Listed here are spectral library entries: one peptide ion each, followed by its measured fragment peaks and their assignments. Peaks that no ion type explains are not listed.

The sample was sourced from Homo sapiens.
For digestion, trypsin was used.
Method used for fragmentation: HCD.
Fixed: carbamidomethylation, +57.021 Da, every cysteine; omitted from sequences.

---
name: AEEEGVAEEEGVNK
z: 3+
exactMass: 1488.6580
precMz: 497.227
peak_list:
- [129.103, 55, "y1-H2O"]
- [130.087, 10, "y1-NH3"]
- [147.113, 15, "y1"]
- [157.097, 9, "int(GV)"]
- [173.092, 62, "a2"]
- [187.072, 16, "int(EG)"]
- [201.087, 100, "b2"]
- [231.098, 8, "int(EE-CO)"]
- [241.082, 77, "int(EE-H2O)"]
- [243.146, 9, "y2-H2O"]
- [244.129, 27, "y2-NH3"]
- [259.093, 36, "int(EE)"]
- [261.156, 85, "y2"]
- [268.130, 14, "int(EGV-H2O)"]
- [286.140, 8, "int(EGV)"]
- [298.104, 23, "int(EEG-H2O)"]
- [312.120, 10, "b3-H2O"]
- [316.114, 27, "int(EEG)"]
- [330.130, 31, "b3"]
- [357.177, 9, "int(EGVA)"]
- [360.226, 10, "y3"]
- [388.136, 10, "int(EEE)"]
- [417.247, 90, "y4"]
- [459.169, 8, "b4"]
- [516.191, 18, "b5"]
- [528.279, 21, "y5-H2O"]
- [546.289, 52, "y5"]
- [587.270, 12, "a6"]
- [597.251, 12, "b6-H2O"]
- [615.263, 24, "b6"]
- [657.321, 30, "y6-H2O"]
- [675.332, 75, "y6"]
- [686.297, 7, "b7"]
- [786.367, 15, "y7-H2O"]
- [804.375, 24, "y7"]
- [875.413, 13, "y8"]
ID confidence: high

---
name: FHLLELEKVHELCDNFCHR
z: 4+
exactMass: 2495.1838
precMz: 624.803
peak_list:
- [120.081, 30, "Imm-F"]
- [133.043, 9, "Imm-C(cam)"]
- [175.119, 35, "y1"]
- [199.181, 23, "int(LL-CO)"]
- [215.139, 16, "int(LE-CO)"]
- [223.155, 10, "int(HL-CO)"]
- [227.175, 13, "int(LL)"]
- [243.133, 12, "int(LE)"]
- [251.150, 16, "int(HL)"]
- [257.140, 23, "a2"]
- [267.108, 11, "int(HE)"]
- [285.135, 100, "b2"]
- [312.178, 17, "y2"]
- [356.218, 6, "int(LLE)"]
- [398.218, 37, "b3"]
- [472.208, 40, "y3"]
- [614.841, 7, "b10-H2O++"]
- [619.276, 15, "y4"]
- [640.348, 11, "b5"]
- [694.285, 27, "y10++"]
- [733.320, 13, "y5"]
- [848.349, 11, "y6"]
- [928.933, 10, "y14++"]
- [993.456, 10, "y15++"]
- [1008.379, 21, "y7"]
- [1091.620, 6, "b9-H2O"]
- [1121.461, 12, "y8"]
- [1250.499, 13, "y9"]
- [1387.571, 11, "y10"]
ID confidence: high